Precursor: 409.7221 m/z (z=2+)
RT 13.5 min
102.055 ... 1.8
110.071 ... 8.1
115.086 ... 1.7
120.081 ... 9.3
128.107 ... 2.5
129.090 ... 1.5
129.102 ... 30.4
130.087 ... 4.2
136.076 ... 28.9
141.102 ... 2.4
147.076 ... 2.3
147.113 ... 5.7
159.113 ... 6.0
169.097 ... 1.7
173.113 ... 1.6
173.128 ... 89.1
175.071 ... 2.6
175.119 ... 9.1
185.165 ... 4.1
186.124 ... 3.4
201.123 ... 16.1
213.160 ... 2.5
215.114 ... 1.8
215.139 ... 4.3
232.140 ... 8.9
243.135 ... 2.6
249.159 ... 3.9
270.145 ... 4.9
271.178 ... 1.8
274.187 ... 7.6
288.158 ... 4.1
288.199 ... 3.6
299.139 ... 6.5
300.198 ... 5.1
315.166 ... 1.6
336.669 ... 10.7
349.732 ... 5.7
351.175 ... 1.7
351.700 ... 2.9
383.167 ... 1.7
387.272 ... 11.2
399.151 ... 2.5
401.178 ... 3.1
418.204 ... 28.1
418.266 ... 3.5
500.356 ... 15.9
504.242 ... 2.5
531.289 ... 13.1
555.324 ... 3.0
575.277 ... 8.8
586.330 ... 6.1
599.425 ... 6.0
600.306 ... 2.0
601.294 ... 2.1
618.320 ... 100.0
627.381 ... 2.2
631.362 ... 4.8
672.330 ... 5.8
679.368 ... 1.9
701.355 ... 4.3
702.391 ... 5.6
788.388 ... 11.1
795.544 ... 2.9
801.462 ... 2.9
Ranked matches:
#1 SISIGEGR | 99%
Modified residues: none; Molecular formula: C33H59N11O13; Share of listed intensity explained: 50%; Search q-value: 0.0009; From protein: FeS assembly protein SufB (Amuc_0488, B2UNV6); Residues: 359-366; Organism: Akkermansia muciniphila; Neutral mass: 817.430 Da; Order taken from the database: S1-I2, G5-E6
Matched peaks: 102.055 is immonium E, 173.128 is a2, 175.119 is y1, 201.123 is b2, 215.114 is y2-NH3, 232.140 is y2, 270.145 is b3-H2O, 288.158 is b3, 401.178 is y4-NH3, 418.204 is y4, 531.289 is y5, 600.306 is y6-H2O, 601.294 is y6-NH3, 618.320 is y6
Further peaks fit a co-eluting peptide: GKELVFHATVK (3+), giving 147.113 is y1, 186.124 is b2, 315.166 is b3, 418.266 is y4, 555.324 is y5, 702.391 is y6, 801.462 is y7

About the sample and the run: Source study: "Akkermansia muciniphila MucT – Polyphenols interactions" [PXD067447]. Origin (species): Akkermansia muciniphila ATCC BAA-835. Recorded for this sample: strain: MucT (ATCC BAA-835); material: cells; medium: basal medium; treatment: vehicle control; time: 21 h. Proteins were proteolysed with trypsin. The spectra come from Orbitrap Exploris 480, and fragmentation was by HCD.